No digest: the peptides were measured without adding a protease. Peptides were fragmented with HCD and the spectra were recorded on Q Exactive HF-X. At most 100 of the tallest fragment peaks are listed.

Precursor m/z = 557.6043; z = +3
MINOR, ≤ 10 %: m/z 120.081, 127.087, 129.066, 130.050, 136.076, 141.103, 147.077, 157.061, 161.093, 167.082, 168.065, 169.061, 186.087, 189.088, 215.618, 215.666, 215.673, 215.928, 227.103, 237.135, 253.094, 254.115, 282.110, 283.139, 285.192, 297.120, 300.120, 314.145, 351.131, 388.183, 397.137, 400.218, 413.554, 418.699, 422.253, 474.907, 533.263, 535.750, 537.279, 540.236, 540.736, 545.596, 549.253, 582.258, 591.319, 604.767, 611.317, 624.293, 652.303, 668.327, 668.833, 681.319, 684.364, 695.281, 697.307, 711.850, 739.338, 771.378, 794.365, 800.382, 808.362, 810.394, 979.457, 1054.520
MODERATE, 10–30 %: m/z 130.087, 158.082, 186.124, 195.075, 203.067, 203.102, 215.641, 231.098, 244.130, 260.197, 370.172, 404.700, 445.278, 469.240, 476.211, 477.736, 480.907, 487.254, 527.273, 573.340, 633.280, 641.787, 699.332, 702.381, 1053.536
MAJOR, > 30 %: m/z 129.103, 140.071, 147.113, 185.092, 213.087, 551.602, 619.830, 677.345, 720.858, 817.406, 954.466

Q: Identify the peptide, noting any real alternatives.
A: {"ETSDGKVHDEQGQLK": "very strong, 99%"}

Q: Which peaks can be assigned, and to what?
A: y1-H2O = 129.10 | y1-NH3 = 130.09 | y1 = 147.11 | TS-CO internal = 161.09 | QG internal = 186.09 | GK internal = 186.12 | TS internal = 189.09 | SD internal = 203.07 | a2 = 203.10 | b2-H2O = 213.09 | b2 = 231.10 | VH internal = 237.14 | HD internal = 253.09 | y2 = 260.20 | GKV internal = 285.19 | b3-H2O = 300.12 | QGQ internal = 314.15 | SDGK internal = 388.18 | DGKV internal = 400.22 | b8-H2O^2 = 418.70 | GKVH internal = 422.25 | y4 = 445.28 | b9-H2O^2 = 476.21 | y8^2 = 477.74 | y13^3 = 480.91 | y9^2 = 527.27 | b10-H2O^2 = 540.74 | precursor-H2O^3 = 551.60 | y5 = 573.34 | y10^2 = 591.32 | b11-H2O^2 = 604.77 | y11-NH3^2 = 611.32 | y11^2 = 619.83 | b12-H2O^2 = 633.28 | y12-NH3^2 = 668.83 | y12^2 = 677.35 | y6-H2O = 684.36 | b13-H2O^2 = 697.31 | b7-H2O = 699.33 | y6 = 702.38 | y13-H2O^2 = 711.85 | y13^2 = 720.86 | y14^2 = 771.38 | y7-NH3 = 800.38 | y7 = 817.41 | y8 = 954.47 | y9 = 1053.54